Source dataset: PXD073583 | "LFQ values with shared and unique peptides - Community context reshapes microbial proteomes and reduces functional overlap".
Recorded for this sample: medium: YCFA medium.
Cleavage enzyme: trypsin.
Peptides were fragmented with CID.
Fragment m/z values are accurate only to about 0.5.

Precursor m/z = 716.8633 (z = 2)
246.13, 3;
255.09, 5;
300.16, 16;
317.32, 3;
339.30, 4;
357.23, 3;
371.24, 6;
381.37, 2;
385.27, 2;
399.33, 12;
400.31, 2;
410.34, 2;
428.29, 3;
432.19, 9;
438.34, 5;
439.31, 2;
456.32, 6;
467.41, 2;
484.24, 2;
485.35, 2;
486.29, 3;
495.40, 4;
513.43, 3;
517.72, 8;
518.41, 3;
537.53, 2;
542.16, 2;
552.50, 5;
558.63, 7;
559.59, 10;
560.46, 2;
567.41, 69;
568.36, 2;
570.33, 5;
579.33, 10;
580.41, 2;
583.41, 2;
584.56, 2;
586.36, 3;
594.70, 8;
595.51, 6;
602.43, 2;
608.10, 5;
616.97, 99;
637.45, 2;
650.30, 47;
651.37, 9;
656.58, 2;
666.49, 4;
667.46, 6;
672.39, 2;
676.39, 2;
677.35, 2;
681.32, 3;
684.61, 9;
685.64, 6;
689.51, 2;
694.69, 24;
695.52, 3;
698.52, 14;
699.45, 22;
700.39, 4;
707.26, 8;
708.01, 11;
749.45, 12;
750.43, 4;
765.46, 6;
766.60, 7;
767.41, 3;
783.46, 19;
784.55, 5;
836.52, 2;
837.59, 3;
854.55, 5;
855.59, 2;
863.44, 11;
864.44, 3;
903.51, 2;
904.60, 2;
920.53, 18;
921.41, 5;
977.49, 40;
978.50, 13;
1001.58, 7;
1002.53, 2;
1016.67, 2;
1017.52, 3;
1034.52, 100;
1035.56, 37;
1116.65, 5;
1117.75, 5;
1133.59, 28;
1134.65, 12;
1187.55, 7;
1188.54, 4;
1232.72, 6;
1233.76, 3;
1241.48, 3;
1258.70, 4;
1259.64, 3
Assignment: TVVVGGGNVAM[Oxidation]DAAR
Chance of being right: 99%
Modified residues: oxidation on M11; Formula: C58H101N19O21S; Error: -1.4 ppm; Protein match: Glutamate synthase (NADPH/NADH) small chain (SAMN02745229_00054, A0A1M5PPK3); Position in protein: 286-300
Fragment ions: y11 = 1034.52, y13++ = 616.97, y12++ = 567.41, y6 = 650.30, y10 = 977.49, y11 isotope = 1035.56, y12 = 1133.59, b9 = 783.46, y9 = 920.53, b3 = 300.16, y10 isotope = 978.50, y12 isotope = 1134.65, y7 = 749.45, b4 = 399.33, p-H2O++ = 708.01, y8 = 863.44, y5 = 579.33, y4 = 432.19, b8 = 684.61, y6 isotope = 651.37, y11++ = 517.72, b11 = 1001.58, b13 = 1187.55, b8-NH3 = 667.46, b5 = 456.32, a4 = 371.24, b9-H2O = 765.46, y13 = 1232.72, y9 isotope = 921.41, b7 = 570.33, b5-H2O = 438.34, b10 = 854.55, b9 isotope = 784.55, b14 = 1258.70, y7 isotope = 750.43, b13 isotope = 1188.54, b6-H2O = 495.40, b14 isotope = 1259.64, y11-NH3 = 1017.52, y3 = 317.32, y8 isotope = 864.44, b10-NH3 = 837.59, y13 isotope = 1233.76, b6 = 513.43, a5 = 428.29, y2 = 246.13, b10 isotope = 855.59, b4 isotope = 400.31, b11 isotope = 1002.53, y5 isotope = 580.41, b10-H2O = 836.52